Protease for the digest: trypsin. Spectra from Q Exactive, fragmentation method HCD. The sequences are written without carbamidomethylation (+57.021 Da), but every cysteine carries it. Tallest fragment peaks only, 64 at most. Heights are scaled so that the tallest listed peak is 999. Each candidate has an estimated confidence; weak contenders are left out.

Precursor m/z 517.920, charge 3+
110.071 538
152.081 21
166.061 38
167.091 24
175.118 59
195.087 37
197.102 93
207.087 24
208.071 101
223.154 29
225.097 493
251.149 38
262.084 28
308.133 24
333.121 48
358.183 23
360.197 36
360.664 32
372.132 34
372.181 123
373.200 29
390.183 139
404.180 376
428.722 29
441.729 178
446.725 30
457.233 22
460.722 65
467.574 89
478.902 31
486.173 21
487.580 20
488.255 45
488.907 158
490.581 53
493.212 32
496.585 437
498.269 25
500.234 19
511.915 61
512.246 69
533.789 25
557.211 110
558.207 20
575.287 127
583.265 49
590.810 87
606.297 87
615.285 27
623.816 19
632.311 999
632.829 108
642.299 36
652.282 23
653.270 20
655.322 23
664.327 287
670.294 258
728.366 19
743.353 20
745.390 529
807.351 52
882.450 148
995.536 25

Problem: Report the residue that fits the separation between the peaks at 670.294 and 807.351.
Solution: Here the gap is 137.057, a match for histidine (H) with its residue mass of 137.059.

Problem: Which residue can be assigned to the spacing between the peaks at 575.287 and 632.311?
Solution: Difference 57.024, in line with glycine (G) (residue mass 57.021).

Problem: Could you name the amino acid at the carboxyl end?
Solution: R = arginine.

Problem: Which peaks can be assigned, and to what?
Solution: 110.071 (immonium H) | 175.118 (y1+) | 197.102 (a2+) | 207.087 (b2-H2O+) | 223.154 (int. LH-CO) | 225.097 (b2+) | 251.149 (int. LH) | 262.084 (int. M[+15.9949]N) | 308.133 (b3-CH4SO+) | 333.121 (int. M[+15.9949]NA) | 360.197 (y3+) | 372.132 (b3+) | 373.200 (y7++) | 404.180 (b7++) | 441.729 (y8++) | 460.722 (b8++) | 486.173 (b4+) | 488.255 (y4+) | 488.907 (y13+++) | 493.212 (b5-CH4SO+) | 496.585 (prec-CH4SO+++) | 498.269 (y9++) | 511.915 (prec-H2O+++) | 512.246 (prec-NH3+++) | 533.789 (y10++) | 557.211 (b5+) | 575.287 (y5+) | 590.810 (y11++) | 606.297 (b6-CH4SO+) | 615.285 (y6-NH3+) | 632.311 (y6+) | 642.299 (a6+) | 652.282 (b6-H2O+) | 653.270 (b6-NH3+) | 655.322 (y12-H2O++) | 664.327 (y12++) | 670.294 (b6+) | 728.366 (y7-NH3+) | 743.353 (b7-CH4SO+) | 745.390 (y7+) | 807.351 (b7+) | 882.450 (y8+) | 995.536 (y9+)

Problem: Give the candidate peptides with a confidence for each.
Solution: SHM[+15.9949]NALHLGSQANR
P(correct): 99%